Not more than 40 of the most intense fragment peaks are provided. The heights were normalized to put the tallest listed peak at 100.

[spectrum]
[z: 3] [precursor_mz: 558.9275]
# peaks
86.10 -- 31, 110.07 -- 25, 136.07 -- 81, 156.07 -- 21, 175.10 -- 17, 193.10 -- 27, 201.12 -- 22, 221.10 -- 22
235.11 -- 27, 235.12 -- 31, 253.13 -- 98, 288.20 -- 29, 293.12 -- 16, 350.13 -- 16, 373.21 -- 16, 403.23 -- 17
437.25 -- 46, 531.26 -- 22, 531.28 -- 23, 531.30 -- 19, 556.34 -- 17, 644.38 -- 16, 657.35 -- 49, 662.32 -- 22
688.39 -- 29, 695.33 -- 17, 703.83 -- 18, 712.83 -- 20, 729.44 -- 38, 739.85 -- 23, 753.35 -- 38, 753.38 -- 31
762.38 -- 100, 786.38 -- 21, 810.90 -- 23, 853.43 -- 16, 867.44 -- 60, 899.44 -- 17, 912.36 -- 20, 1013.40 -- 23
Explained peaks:
  288.20 y2 +LR
  403.23 y3 +D
  644.38 y5 +IQ
  373.21 y6(2+) +T
  912.36 b7-H2O
  1013.40 b8-H2O
  86.10 L/I immonium
  110.07 H immonium
  136.07 Y immonium
Peptide call: DYSHYYTTIQDLR, probability 0.90
Mods: none | Mass error: -4.7 ppm | Bond coverage: 4 of 12 | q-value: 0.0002 | Protein: Keratin, type I cytoskeletal 19 (KRT19, P08727) | Observed mass: 1673.761 Da | Order not fixed by the main ion series: D1-T7, I9-Q10, L12-R13

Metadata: This sample is of Homo sapiens origin. Experimental condition: strain: induced pluripotent stem cell line 606A1, passage 46; material: cell lysate. Proteolysis was carried out with trypsin. Measurements were performed with TripleTOF 5600 as the instrument.